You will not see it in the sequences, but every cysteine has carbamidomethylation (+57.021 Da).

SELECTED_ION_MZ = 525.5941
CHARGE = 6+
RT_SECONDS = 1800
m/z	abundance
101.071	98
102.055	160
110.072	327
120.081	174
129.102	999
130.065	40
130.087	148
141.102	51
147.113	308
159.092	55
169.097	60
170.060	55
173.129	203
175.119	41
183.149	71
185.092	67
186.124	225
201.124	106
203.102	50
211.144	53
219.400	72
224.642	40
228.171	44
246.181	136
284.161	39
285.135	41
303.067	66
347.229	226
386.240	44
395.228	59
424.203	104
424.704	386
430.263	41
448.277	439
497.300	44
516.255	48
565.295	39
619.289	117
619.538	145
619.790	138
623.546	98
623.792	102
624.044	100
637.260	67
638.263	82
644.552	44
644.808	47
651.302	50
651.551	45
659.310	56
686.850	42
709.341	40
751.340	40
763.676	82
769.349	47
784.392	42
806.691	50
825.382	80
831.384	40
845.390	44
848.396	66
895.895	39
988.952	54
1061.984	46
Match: GKWERPFEVKDTEEEDFHVDQVTTVK
P(correct): 0.99
Not ruled out: none
PTMs: none
Formula: C140H210N36O47
Theoretical neutral mass: 3147.5149 Da
Mass error: +1.9 ppm
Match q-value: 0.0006
Neutral mass: 3147.521 Da
Order taken from the database: G1-K2, W3-V9, K10-D11, T12-E13, E15-D16, H18-D20, Q21-V22
Fragment matches: 147.113 y1 | 246.181 y2 | 347.229 y3 | 448.277 y4 | 224.642 y4++ | 709.341 y12++ | 516.255 y13+++ | 186.124 b2 | 565.295 b9++ | 686.850 b11++ | 659.310 b16+++ | 1061.984 b17++ | 825.382 b20+++ | 129.102 y1-H2O | 130.087 y1-NH3 | 228.171 y2-H2O | 430.263 y4-H2O | 169.097 b2-NH3 | 101.071 Q immonium | 102.055 E immonium | 110.072 H immonium | 120.081 F immonium | 159.092 W immonium

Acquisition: The sample was sourced from Homo sapiens. The sample: material: HDL from plasma; clinical group: healthy control (potential kidney donor). The peptides result from digestion with trypsin. MS/MS acquired on Q Exactive.